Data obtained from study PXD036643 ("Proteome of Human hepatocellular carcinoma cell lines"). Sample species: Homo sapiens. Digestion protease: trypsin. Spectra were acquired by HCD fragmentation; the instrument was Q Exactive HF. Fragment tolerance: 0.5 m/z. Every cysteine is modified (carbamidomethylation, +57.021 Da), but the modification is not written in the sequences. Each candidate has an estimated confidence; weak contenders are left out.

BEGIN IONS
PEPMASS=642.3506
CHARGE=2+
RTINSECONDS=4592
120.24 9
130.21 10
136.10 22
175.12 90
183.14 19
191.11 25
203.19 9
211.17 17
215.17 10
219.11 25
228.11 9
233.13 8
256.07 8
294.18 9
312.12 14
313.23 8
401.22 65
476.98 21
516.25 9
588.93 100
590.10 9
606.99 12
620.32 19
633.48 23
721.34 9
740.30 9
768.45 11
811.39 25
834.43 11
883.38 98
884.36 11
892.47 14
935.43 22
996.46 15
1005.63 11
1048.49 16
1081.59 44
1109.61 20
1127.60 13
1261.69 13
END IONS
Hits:
1. AFLTLAEDILR with a sodium ion in place of a proton (+21.982 Da) (unlocalised) (0.90)
Precursor neutral mass: 1282.687 Da
Interpreted peaks:
- 120.24: imm(F)
- 175.12: y1
- 191.11: a2
- 219.11: b2
- 401.22: y3
- 476.98: y8++
- 516.25: y4
- 606.99: y10++
- 633.48: parent-H2O++
- 721.34: y6-NH3
- 768.45: b7
- 834.43: y7-NH3
- 883.38: b8
- 884.36: b8 iso1
- 935.43: y8-NH3
- 996.46: b9
- 1048.49: y9-NH3
- 1081.59: a10
- 1109.61: b10